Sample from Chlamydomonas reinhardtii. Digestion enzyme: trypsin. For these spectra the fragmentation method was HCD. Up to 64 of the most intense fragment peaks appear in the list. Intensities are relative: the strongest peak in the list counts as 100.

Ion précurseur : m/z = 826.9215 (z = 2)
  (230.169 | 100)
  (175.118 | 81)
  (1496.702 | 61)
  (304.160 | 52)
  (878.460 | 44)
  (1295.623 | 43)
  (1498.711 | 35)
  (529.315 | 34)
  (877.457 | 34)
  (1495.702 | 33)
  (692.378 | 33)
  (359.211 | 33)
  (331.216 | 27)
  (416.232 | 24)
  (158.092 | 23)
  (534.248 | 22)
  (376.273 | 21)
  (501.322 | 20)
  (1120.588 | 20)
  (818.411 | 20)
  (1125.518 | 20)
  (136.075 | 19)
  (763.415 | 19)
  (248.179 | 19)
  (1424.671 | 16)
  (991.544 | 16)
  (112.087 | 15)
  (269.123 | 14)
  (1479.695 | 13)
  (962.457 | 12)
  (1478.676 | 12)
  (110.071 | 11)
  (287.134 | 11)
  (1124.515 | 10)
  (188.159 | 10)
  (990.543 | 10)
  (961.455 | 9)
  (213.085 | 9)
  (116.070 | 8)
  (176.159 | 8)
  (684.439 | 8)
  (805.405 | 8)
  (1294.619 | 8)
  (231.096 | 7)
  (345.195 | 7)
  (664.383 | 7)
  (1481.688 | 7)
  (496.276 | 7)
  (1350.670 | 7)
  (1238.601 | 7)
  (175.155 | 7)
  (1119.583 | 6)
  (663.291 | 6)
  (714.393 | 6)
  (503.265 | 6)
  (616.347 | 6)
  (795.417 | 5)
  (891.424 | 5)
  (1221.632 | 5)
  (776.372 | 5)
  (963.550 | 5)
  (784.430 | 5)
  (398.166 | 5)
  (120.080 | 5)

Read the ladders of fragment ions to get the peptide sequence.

Given a precursor m/z of 826.9215 and a charge of 2+, the neutral mass equals 1651.828 Da.

Starting from water plus a proton (19.018), the y series reads from the C-terminus:
y1 175.118: +156.100 = R
y2 304.160: +129.042 = E
y4 534.248: +230.088 = a mass that would fit E + T
y5 663.291: +129.043 = E
y6 776.372: +113.081 = L/I
y8 961.455: +185.083 = a mass that would fit A + N, or G + Q
y9 1124.515: +163.060 = Y
y11 1294.619: +170.104 = a mass that would fit A + V, or G + L/I
Taking the last y ion from MH+ leaves 358.22 = E with the terminal +229.16

b ions in order from the N-terminus, measured from a proton (1.007):
b1 359.211: +358.204 = E with the terminal +229.16
b2 416.232: +57.021 = G
b3 529.315: +113.083 = L/I
b4 692.378: +163.063 = Y
b5 763.415: +71.037 = A
b6 877.457: +114.042 = N
b7 990.543: +113.086 = L/I
b8 1119.583: +129.040 = E

So far the sequence reads (+229.16)-EGLYANLE<gap 230.088>ER, with masses in place of the unread parts. Read L as L or I.

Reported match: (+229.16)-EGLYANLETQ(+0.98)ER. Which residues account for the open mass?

- TQ(+0.98): calculated 230.090, observed 230.088
Calculated mass 1651.826 Da; observed 1651.828 Da.

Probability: 0.98
Peak labels: {"112.087": "imm. R-NH3", "136.075": "imm. Y", "158.092": "y1-NH3", "175.118": "y1", "213.085": "internal-ET-H2O", "230.169": "tag ion", "231.096": "internal-ET", "287.134": "y2-NH3", "304.160": "y2", "331.216": "a1", "359.211": "b1", "416.232": "b2", "501.322": "a3", "529.315": "b3", "534.248": "y4", "663.291": "y5", "664.383": "a4", "692.378": "b4", "763.415": "b5", "776.372": "y6", "877.457": "b6", "961.455": "y8", "990.543": "b7", "1119.583": "b8", "1124.515": "y9", "1294.619": "y11"}